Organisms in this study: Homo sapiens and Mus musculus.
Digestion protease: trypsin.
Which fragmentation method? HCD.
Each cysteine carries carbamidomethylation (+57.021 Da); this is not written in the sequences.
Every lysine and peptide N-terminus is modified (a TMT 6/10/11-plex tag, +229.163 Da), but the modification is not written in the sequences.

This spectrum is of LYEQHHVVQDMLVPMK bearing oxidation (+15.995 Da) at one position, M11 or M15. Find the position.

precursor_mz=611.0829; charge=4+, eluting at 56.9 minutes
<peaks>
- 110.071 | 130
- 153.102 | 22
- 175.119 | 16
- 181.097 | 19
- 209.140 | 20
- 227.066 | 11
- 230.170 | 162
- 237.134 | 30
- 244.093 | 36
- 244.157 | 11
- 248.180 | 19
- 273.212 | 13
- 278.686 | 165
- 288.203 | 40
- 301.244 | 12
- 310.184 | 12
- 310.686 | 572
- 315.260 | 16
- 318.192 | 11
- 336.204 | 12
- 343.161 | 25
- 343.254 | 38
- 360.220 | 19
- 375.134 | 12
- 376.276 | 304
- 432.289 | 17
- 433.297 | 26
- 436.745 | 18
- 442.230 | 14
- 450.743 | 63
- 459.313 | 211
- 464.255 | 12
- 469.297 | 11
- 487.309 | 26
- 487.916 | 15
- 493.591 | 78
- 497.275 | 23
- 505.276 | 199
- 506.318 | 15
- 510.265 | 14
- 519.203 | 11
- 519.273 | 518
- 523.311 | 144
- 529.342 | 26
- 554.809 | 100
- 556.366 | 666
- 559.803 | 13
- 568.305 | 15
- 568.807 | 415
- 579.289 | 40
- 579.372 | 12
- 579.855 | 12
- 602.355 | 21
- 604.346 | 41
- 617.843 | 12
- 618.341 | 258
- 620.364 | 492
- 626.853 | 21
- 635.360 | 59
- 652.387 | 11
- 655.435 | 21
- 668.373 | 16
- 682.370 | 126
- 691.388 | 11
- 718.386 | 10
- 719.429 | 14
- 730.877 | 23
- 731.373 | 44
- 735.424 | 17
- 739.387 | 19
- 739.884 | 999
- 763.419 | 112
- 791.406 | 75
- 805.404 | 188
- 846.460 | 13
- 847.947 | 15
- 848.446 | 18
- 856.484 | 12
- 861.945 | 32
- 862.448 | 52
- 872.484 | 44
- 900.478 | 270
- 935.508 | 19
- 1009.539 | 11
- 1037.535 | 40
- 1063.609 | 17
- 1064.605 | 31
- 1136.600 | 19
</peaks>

The answer is M15, corresponding to LYEQHHVVQDMLVPM[Oxidation]K. The ion evidence from y3²⁺ at 310.686, y3 at 620.364 and b11²⁺ at 805.404 matches a modified M15 and not a modification on M11.

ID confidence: 99%
Peak assignments: 110.071 H immonium; 209.140 int HV-CO; 230.170 cleaved tag; 237.134 int HV; 244.093 int QD; 278.686 y3-CH4SO²⁺; 310.686 y3²⁺; 315.260 a1; 336.204 int HVV; 343.161 int VQD; 343.254 b1; 360.220 y4²⁺; 375.134 int QDM; 376.276 y1; 442.230 b5-NH3²⁺; 450.743 b5²⁺; 459.313 y2-CH4SO; 493.591 b10³⁺; 506.318 b2; 510.265 b6-H2O²⁺; 519.273 b6²⁺; 523.311 y2; 556.366 y3-CH4SO; 559.803 b7-H2O²⁺; 568.807 b7²⁺; 602.355 y3-H2O; 618.341 b8²⁺; 620.364 y3; 635.360 b3; 655.435 y4-CH4SO; 682.370 b9²⁺; 719.429 y4; 730.877 b10-H2O²⁺; 731.373 b10-NH3²⁺; 735.424 a4; 739.884 b10²⁺; 763.419 b4; 805.404 b11²⁺; 861.945 b12²⁺; 862.448 b12²⁺ M+1; 872.484 a5; 900.478 b5; 1009.539 a6; 1037.535 b6; 1136.600 b7